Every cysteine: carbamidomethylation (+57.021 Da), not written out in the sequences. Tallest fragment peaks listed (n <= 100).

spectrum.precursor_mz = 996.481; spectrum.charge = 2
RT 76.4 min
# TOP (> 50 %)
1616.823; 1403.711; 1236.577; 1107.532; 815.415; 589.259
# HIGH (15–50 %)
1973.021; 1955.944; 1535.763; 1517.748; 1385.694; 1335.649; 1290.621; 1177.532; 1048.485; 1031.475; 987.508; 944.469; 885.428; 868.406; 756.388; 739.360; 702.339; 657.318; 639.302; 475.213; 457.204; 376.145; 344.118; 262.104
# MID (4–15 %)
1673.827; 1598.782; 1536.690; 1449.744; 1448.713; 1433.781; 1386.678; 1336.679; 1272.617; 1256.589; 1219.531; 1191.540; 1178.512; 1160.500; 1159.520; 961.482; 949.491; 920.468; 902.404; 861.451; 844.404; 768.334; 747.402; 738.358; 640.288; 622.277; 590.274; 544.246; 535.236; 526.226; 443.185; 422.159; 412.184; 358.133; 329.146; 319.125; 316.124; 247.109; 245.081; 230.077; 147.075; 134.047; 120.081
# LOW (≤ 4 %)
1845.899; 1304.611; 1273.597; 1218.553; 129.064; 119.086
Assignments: 147.075 y1+ +Q, 262.104 y2+ +D, 319.125 y3+ +G, 376.145 y4+ +G, 475.213 y5+ +V, 589.259 y6+ +N, 702.339 y7+ +I, 815.415 y8+ +L, 944.469 y9+ +E, 1107.532 y10+ +Y, 1236.577 y11+ +E, 1335.649 y12+ +V, 1448.713 y13+ +L, 1535.763 y14+ +S, 230.077 b2+ +DN, 344.118 b3+ +N, 457.204 b4+ +L, 544.246 b5+ +S, 657.318 b6+ +L, 756.388 b7+ +V, 885.428 b8+ +E, 1048.485 b9+ +Y, 1177.532 b10+ +E, 1290.621 b11+ +L, 1403.711 b12+ +I, 1517.748 b13+ +N, 1616.823 b14+ +V, 1673.827 b15+ +G, 1845.899 b17+ +GD, 129.064 y1-H2O+, 245.081 y2-NH3+, 358.133 y4-H2O+, 1218.553 y11-H2O+, 1219.531 y11-NH3+, 526.226 b5-H2O+, 639.302 b6-H2O+, 640.288 b6-NH3+, 739.360 b7-NH3+, 868.406 b8-NH3+, 1031.475 b9-NH3+, 1159.520 b10-H2O+, 1160.500 b10-NH3+, 1272.617 b11-H2O+, 1273.597 b11-NH3+, 1385.694 b12-H2O+, 1386.678 b12-NH3+, 1598.782 b14-H2O+, 316.124 a3+, 329.146 internal-VGGD, 422.159 internal-EYE, 535.236 internal-EYEL
Peptide candidates:
* DNNLSLVEYELINVGGDQ: very high, 99%
Modified residues: none
Intensity explained: 79%
Bonds covered: 16 of 17
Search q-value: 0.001
Protein's organism: Arabidopsis thaliana
Cleavage: one end was not made by the enzyme

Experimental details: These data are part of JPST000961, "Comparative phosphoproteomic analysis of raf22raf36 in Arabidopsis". The sample was taken from Arabidopsis thaliana. Cleavage enzyme: trypsin. Acquisition was done on TripleTOF 5600.